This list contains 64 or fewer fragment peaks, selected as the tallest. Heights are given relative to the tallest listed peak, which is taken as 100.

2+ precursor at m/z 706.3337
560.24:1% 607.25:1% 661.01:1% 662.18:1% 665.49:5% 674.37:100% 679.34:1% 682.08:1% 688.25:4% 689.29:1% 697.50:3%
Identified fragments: 697.50 p-18^2
Matches:
  [TMT6plex]-TM[Oxidation]NNVASC[Carbamidomethyl]NR: 0.60
Precursor neutral mass: 1410.653 Da

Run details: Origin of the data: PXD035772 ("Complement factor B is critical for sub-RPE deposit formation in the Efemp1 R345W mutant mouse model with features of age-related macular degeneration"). Sample species: Mus musculus. Proteins were digested with trypsin. Which instrument and fragmentation? Orbitrap Fusion Lumos and CID. Fragment m/z values are accurate only to about 0.5.